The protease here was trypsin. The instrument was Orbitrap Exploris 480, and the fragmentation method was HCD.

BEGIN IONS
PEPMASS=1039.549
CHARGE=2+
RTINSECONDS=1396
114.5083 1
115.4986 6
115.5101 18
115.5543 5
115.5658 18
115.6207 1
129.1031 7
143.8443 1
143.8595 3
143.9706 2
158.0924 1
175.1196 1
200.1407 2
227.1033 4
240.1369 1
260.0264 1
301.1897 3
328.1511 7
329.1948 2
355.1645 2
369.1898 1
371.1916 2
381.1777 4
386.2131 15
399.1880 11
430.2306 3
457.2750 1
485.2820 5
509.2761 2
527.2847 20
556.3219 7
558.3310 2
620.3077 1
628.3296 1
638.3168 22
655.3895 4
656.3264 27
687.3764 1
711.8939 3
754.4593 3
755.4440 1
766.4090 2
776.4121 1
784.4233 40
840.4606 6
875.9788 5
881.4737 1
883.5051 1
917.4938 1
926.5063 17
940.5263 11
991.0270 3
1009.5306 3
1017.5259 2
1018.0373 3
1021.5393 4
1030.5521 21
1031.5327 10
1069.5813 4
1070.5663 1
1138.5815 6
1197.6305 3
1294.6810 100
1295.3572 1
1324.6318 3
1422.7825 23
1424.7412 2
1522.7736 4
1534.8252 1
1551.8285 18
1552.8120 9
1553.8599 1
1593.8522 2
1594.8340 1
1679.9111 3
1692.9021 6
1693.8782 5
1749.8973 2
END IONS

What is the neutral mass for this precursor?
2077.083 Da; that is (m/z − 1.00728) times 2.

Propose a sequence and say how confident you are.
PETAKEKPQEGEVVAVGPGR (99%)

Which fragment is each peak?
[(158.0924, "y1-NH3"), (175.1196, "y1"), (200.1407, "internal-AK"), (227.1033, "b2"), (301.1897, "internal-TAK"), (328.1511, "b3"), (329.1948, "y3"), (355.1645, "internal-PQE"), (369.1898, "y4-NH3"), (371.1916, "a4"), (381.1777, "b4-H2O"), (386.2131, "y4"), (399.1880, "b4"), (430.2306, "internal-ETAK"), (457.2750, "internal-AKEK"), (485.2820, "y5"), (509.2761, "b5-H2O"), (527.2847, "b5"), (556.3219, "y6"), (628.3296, "a6"), (638.3168, "b6-H2O"), (655.3895, "y7"), (656.3264, "b6"), (711.8939, "y14^2"), (754.4593, "y8"), (766.4090, "b7-H2O"), (776.4121, "y15^2"), (784.4233, "b7"), (840.4606, "y16^2"), (875.9788, "y17^2"), (881.4737, "b8"), (883.5051, "y9"), (917.4938, "y18-H2O^2"), (926.5063, "y18^2"), (940.5263, "y10"), (991.0270, "y19^2"), (1009.5306, "b9"), (1030.5521, "p-H2O^2"), (1069.5813, "y11"), (1138.5815, "b10"), (1197.6305, "y12"), (1294.6810, "y13"), (1324.6318, "b12"), (1422.7825, "y14"), (1522.7736, "b14"), (1551.8285, "y15"), (1679.9111, "y16"), (1692.9021, "b16"), (1749.8973, "b17")]

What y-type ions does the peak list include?
y1, y3, y4, y5, y6, y7, y8, y9, y10, y11, y12, y13, y14, y15, y16, y17, y18 and y19.

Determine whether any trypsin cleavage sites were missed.
missed=1; after K5.

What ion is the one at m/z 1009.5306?
Ion: b9. m/z: 1009.5306. Corresponds to the first 9 residues (PETAKEKPQ), charge 1+.